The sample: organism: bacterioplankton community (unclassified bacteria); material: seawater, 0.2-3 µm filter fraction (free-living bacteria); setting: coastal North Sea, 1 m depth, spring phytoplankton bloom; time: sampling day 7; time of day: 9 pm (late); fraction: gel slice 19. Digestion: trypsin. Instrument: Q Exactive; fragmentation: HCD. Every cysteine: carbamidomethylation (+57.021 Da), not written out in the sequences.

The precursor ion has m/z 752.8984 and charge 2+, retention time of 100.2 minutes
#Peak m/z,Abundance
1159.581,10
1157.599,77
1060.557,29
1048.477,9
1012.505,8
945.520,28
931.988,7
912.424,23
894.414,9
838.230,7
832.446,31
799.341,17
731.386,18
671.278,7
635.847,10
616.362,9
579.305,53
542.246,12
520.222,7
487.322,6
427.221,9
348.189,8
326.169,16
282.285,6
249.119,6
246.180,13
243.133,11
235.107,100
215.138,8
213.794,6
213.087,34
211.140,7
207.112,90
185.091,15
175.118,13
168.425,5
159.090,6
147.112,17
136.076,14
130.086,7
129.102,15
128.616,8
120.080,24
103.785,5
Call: SFLPDLTDEQIVK
ID confidence: 0.99
Modified residues: none; Elemental formula: C68H109N15O23; Precursor mass error: +0.1 ppm; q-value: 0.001; Termini: one end was not made by the enzyme; Order not shown by the fragments: S1-F2, Q10-I11
What each peak is: {"y1": 147.112, "y2": 246.180, "y4": 487.322, "y5": 616.362, "y6": 731.386, "y7": 832.446, "y8": 945.520, "y9": 1060.557, "y10": 1157.599, "y10++": 579.305, "y11++": 635.847, "b2": 235.107, "b3": 348.189, "y1-H2O": 129.102, "y1-NH3": 130.086, "a2": 207.112, "PD-CO internal": 185.091, "PD internal": 213.087, "LT internal": 215.138, "LPD internal": 326.169, "PDLTD internal": 542.246, "Imm-F": 120.080}